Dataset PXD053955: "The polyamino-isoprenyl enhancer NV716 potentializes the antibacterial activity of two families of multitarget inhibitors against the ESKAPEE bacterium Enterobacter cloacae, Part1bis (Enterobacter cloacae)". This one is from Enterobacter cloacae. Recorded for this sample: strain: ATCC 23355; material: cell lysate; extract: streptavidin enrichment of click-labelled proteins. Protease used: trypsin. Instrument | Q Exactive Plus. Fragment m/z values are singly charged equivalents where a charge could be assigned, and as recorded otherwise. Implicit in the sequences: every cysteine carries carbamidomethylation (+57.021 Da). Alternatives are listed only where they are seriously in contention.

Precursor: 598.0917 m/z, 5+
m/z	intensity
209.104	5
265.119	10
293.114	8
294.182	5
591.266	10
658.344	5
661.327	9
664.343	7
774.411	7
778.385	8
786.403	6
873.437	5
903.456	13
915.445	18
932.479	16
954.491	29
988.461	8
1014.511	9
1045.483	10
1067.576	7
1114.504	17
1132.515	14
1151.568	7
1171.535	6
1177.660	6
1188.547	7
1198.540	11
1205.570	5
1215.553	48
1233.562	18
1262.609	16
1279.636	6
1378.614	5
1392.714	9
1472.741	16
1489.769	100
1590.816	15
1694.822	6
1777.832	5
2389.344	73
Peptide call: HAVVHNQSN[Deamidated]GSTYTPLQHVHNGQGQFK (98%)
Mods: deamidation on N9 | Formula: C129H192N42O41 | Theoretical neutral mass: 2985.4230 Da | Mass error: -0.3 ppm | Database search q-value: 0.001 | Observed mass: 2985.422 Da
Ions assigned:
b2 209.104
TY internal 265.119
y2 294.182
b6 658.344
y6 664.343
y7 778.385
b7 786.403
b8 873.437
y8 915.445
b9 988.461
y9 1014.511
b10 1045.483
b11-H2O 1114.504
b11 1132.515
y10 1151.568
a12 1205.570
b12-H2O 1215.553
b12 1233.562
y11-NH3 1262.609
y11 1279.636
b13-H2O 1378.614
y12 1392.714
y13-NH3 1472.741
y13 1489.769
y14 1590.816